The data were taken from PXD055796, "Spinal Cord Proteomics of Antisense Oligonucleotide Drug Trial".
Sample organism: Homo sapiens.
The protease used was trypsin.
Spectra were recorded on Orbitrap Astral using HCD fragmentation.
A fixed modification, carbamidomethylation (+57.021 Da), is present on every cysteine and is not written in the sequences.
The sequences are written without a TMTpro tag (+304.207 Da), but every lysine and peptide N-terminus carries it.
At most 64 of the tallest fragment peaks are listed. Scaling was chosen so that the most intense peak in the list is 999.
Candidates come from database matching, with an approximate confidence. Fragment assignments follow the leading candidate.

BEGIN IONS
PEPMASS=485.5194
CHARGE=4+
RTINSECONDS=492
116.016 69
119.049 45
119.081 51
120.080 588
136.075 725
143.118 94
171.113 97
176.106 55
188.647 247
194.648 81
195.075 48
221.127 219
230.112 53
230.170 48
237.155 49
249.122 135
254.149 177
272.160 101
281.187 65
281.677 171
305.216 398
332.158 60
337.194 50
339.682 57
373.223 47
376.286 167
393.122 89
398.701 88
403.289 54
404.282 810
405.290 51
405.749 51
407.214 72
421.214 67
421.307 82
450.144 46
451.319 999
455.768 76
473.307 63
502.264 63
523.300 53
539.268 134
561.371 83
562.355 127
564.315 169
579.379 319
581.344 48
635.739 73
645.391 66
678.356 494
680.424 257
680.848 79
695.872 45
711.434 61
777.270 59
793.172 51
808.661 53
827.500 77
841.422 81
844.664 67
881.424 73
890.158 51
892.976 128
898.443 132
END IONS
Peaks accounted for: imm. F = 120.080; imm. Y = 136.075; internal-GL-CO = 143.118; internal-GL = 171.113; internal-TF-CO = 221.127; internal-TQ = 230.112; internal-TF = 249.122; internal-GLT-H2O = 254.149; internal-GLT = 272.160; y2-NH3^2 = 281.677; cleaved tag = 305.216; a1 = 376.286; b1 = 404.282; y1 = 451.319; y5-H2O^2 = 455.768; y2-H2O = 561.371; y2-NH3 = 562.355; b2 = 564.315; y2 = 579.379; b3 = 678.356; y3 = 680.424; y4 = 827.500; b4 = 841.422; b5-NH3 = 881.424; b5 = 898.443
ID: VCNYGLTFTQK
Assignment confidence: confident, 99%
Error: -2.3 ppm; Matched intensity: 71%; Bonds covered: 9 of 10; Source protein: Non-selective voltage-gated ion channel VDAC3 (VDAC3, Q9Y277); Position in protein: 64-74; Species: Homo sapiens; Order not shown by the fragments: L6-T7